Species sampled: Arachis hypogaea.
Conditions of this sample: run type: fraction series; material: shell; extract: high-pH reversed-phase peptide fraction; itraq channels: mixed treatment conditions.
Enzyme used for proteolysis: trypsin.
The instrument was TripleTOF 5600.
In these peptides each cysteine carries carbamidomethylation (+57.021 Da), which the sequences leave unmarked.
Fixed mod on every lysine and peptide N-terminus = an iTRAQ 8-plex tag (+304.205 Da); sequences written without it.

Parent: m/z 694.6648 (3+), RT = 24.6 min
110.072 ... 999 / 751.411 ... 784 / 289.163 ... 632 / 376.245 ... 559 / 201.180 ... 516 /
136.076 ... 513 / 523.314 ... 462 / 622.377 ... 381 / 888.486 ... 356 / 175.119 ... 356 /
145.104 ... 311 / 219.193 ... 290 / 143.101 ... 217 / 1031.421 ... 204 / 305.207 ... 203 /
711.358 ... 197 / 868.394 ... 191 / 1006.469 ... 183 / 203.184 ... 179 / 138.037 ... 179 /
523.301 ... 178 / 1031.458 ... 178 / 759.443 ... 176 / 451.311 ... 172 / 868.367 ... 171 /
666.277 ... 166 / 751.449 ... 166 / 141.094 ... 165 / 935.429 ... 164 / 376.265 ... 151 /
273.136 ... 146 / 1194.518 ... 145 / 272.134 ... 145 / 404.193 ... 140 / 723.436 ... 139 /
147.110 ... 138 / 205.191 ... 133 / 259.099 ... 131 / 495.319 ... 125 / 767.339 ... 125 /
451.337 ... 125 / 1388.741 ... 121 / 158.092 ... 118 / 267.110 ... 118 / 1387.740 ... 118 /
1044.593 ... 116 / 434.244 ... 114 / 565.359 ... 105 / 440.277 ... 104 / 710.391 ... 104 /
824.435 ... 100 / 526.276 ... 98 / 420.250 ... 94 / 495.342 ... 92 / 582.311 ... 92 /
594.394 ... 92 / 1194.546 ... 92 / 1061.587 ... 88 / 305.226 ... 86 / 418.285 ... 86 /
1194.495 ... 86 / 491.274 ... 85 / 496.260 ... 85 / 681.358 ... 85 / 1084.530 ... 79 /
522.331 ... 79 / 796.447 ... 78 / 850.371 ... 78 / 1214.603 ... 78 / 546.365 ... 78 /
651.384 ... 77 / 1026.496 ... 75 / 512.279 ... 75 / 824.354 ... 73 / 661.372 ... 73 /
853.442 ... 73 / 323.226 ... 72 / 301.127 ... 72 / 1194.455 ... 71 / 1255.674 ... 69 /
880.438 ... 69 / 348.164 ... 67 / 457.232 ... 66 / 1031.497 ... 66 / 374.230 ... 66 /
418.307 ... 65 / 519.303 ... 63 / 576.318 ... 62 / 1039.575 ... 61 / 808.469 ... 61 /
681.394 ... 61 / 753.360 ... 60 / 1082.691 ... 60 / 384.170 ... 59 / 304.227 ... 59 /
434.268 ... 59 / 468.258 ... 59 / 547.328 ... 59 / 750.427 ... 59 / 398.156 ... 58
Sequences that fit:
* AFVEHYYTTFDN[Deamidated]NR (prob. 98%)
Modified residues: deamidation on N12
Explained intensity: 43%
Bond coverage: 12 of 13
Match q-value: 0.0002
Protein: histidine kinase (Ahy_A03g010155, A0A445DLE0)
Observed mass: 2080.973 Da
Residues the ladder does not order: F10-D11
Peak labels: 175.119 (y1), 289.163 (y2), 404.193 (y3), 666.277 (y5), 767.339 (y6), 384.170 (y6^2), 868.367 (y7), 1031.458 (y8), 1194.495 (y9), 376.245 (b1), 523.314 (b2), 622.377 (b3), 751.411 (b4), 888.486 (b5), 526.276 (b6^2), 1214.603 (b7), 158.092 (y1-NH3), 272.134 (y2-NH3), 850.371 (y7-H2O), 495.319 (a2), 594.394 (a3), 110.072 (immonium H), 136.076 (immonium Y)